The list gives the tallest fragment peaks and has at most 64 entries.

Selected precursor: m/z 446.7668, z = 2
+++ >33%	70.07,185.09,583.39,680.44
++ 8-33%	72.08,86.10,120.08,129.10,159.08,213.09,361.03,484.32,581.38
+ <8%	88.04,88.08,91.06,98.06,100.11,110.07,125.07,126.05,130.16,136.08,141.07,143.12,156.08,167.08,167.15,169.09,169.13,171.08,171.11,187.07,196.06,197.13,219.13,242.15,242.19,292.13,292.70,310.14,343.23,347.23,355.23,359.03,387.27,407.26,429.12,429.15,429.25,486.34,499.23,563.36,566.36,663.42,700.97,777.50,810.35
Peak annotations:
m/z 387.27: y3 +LRV
m/z 486.34: y4 +V
m/z 583.39: y5 +P
m/z 680.44: y6 +P
m/z 777.50: y7 +P
m/z 213.09: b2 +DP
m/z 310.14: b3 +P
m/z 566.36: y5-NH3
m/z 663.42: y6-NH3
m/z 292.13: b3-H2O
m/z 88.04: a1
m/z 185.09: a2
m/z 169.13: internal PV-CO
m/z 197.13: internal PV
m/z 407.26: internal PPVL
m/z 563.36: internal PPVLR
m/z 70.07: immonium P
m/z 72.08: immonium V
m/z 86.10: immonium L/I
Top candidate: DPPPVLRV
Match confidence: very high, 99%
Modifications: none
Molecular formula: C41H69N11O11
Precursor error: +1.4 ppm
Matched intensity: 66%
Bond coverage: 5 of 7
From protein: Ensconsin (MAP7, Q14244)
Taxon: Homo sapiens
Observed mass: 891.519 Da
Residues whose order the peaks leave open: L6-V8

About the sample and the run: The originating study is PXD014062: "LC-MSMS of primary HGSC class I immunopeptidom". The origin of the sample is Homo sapiens. Tumor homogenized in CHAPS lysis buffer; MHC class I peptides immunoprecipitated with W6/32 antibody beads, dried; nano-LC C18 56-min gradient on Q Exactive HF, data-dependent top-20 MS/MS. Recorded for this sample: material: ovarian tumor tissue; clinical group: high-grade serous ovarian carcinoma; extract: MHC class I immunoprecipitated peptides (W6/32). Protease digestion: not performed. Data were collected on Q Exactive HF.